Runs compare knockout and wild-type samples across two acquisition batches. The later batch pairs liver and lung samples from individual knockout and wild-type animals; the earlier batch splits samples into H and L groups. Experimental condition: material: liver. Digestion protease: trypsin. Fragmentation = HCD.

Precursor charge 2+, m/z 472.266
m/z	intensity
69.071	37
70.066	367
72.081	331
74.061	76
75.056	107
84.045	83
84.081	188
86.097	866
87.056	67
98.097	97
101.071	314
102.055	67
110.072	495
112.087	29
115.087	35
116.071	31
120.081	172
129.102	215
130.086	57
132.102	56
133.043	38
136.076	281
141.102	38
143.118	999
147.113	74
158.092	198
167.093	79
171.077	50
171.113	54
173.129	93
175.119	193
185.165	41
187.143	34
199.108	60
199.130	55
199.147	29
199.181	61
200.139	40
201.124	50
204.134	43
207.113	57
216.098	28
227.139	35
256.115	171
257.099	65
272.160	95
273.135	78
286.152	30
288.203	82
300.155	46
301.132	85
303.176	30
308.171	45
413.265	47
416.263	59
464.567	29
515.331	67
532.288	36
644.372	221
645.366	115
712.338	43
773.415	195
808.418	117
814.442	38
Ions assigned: imm. V = 72.08, imm. E-H2O = 84.05, imm. L/I = 86.10, imm. Q = 101.07, imm. E = 102.06, imm. R-NH3 = 112.09, a1 = 143.12, y1-NH3 = 158.09, b1 = 171.11, y1 = 175.12, a2 = 272.16, y2-NH3 = 286.15, b2 = 300.16, y2 = 303.18, y3 = 416.26, y4 = 515.33, y5 = 644.37, y6 = 773.42
Ranking:
  [+57.0215]-IEEVIQR (very likely)
Share of listed intensity explained: 48%
Backbone bonds with an ion: 6 of 6
Observed mass: 942.517 Da